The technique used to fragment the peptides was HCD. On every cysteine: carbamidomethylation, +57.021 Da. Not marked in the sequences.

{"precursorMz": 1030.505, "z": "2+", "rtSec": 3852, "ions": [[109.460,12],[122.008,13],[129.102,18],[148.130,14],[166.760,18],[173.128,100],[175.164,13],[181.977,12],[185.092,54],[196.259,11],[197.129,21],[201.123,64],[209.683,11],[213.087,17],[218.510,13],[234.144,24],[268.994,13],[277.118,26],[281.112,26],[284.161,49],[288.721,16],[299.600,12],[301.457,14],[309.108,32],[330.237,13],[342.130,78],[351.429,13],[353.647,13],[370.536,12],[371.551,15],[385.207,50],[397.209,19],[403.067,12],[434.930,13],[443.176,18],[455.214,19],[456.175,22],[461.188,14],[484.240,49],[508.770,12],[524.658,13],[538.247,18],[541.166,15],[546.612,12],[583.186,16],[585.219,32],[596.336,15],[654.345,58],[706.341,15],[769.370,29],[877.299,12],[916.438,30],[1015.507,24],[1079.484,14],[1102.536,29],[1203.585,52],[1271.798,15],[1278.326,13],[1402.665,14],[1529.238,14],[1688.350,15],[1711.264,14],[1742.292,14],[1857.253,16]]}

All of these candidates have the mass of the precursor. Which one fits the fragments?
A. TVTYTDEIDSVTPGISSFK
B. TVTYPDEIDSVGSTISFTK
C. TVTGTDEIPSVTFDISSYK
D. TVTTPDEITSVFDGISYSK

D fits best. Looking at matched b and y ions, we get 1 for A, 1 for B, 3 for C and 10 for D.

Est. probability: 0.99
Ion assignments:
m/z 173.128: a2
m/z 342.130: internal PDE
m/z 201.123: b2
m/z 654.345: y6
m/z 1203.585: y11
m/z 385.207: b4-H2O
m/z 484.240: y4
m/z 284.161: b3-H2O
m/z 916.438: y8
m/z 1102.536: y10
m/z 769.370: y7
m/z 234.144: y2
m/z 1015.507: y9
m/z 455.214: internal PDEI
m/z 397.209: y3
m/z 443.176: internal TPDE
m/z 129.102: y1-H2O